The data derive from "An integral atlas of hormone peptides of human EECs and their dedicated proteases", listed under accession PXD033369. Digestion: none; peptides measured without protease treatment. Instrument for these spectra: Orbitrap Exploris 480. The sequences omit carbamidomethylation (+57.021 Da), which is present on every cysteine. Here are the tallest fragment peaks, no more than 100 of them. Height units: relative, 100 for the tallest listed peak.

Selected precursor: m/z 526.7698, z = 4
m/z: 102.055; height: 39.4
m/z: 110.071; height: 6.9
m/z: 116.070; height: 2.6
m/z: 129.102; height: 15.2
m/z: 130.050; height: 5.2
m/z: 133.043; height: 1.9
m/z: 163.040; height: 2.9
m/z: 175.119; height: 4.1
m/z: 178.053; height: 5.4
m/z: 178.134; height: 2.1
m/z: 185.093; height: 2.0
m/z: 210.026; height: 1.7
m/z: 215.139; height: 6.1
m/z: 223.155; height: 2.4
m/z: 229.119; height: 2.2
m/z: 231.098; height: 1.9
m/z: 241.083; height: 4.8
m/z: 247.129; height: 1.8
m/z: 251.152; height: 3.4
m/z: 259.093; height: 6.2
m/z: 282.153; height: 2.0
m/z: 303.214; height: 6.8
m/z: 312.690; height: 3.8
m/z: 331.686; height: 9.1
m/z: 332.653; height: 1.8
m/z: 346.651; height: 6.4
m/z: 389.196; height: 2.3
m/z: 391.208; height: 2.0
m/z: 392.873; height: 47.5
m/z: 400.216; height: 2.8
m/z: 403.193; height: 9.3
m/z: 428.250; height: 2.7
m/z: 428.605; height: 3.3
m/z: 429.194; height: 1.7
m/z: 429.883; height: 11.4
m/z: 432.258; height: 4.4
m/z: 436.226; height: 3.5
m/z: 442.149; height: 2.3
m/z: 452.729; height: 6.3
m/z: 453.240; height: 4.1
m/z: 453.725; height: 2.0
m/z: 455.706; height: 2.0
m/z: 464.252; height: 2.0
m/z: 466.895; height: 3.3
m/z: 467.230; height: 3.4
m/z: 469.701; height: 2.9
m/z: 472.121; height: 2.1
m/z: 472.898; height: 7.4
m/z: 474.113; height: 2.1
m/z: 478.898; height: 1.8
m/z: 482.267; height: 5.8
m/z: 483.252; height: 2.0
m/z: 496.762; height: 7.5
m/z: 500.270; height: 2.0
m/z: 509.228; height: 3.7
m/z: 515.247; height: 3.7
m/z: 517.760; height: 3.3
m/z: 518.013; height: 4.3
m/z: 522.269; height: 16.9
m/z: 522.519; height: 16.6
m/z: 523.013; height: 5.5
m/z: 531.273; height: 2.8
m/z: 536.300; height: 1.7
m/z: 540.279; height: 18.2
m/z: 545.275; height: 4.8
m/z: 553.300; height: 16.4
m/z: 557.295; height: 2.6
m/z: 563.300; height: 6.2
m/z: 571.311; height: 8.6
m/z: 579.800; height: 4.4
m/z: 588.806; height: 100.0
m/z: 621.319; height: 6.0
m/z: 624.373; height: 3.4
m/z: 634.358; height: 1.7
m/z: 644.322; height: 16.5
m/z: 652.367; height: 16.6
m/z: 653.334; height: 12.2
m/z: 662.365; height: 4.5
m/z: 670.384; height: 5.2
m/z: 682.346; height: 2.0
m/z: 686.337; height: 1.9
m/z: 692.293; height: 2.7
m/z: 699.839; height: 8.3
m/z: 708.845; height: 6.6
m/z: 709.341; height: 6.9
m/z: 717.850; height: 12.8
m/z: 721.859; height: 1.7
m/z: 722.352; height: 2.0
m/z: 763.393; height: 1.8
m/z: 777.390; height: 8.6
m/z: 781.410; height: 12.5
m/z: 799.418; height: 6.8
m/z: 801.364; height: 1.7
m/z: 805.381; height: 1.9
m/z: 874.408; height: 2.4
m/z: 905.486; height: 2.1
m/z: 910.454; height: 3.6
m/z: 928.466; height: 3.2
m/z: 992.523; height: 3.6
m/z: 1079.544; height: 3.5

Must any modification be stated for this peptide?
Negative.

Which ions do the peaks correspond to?
175.119 = y1 | 303.214 = y2 | 432.258 = y3 | 563.300 = y4 | 282.153 = y4++ | 662.365 = y5 | 331.686 = y5++ | 777.390 = y6 | 389.196 = y6++ | 905.486 = y7 | 453.240 = y7++ | 992.523 = y8 | 496.762 = y8++ | 1079.544 = y9 | 540.279 = y9++ | 588.806 = y10++ | 392.873 = y10+++ | 653.334 = y11++ | 717.850 = y12++ | 478.898 = y12+++ | 621.319 = y16+++ | 500.270 = b4 | 571.311 = b5 | 670.384 = b6 | 799.418 = b7 | 400.216 = b7++ | 928.466 = b8 | 721.859 = b13++ | 531.273 = y9-H2O++ | 579.800 = y10-H2O++ | 644.322 = y11-H2O++ | 708.845 = y12-H2O++ | 709.341 = y12-NH3++ | 482.267 = b4-H2O | 483.252 = b4-NH3 | 553.300 = b5-H2O | 652.367 = b6-H2O | 781.410 = b7-H2O | 391.208 = b7-H2O++ | 910.454 = b8-H2O | 102.055 = a1 | 215.139 = a2 | 522.269 = prec-H2O++++ | 522.519 = prec-NH3++++ | 185.093 = internal PS | 229.119 = internal VE | 231.098 = internal EE-CO | 241.083 = internal EE-H2O | 259.093 = internal EE | 428.250 = internal KEAV | 515.247 = internal PSSKD

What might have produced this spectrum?
1. ELKEAVEEPSSKDVMEKR (99%)

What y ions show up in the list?
y1, y2, y3, y4, y5, y6, y7, y8, y9, y10, y11, y12 and y16.

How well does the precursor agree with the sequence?
Calculated m/z 526.7702 implies an error of -0.8 ppm.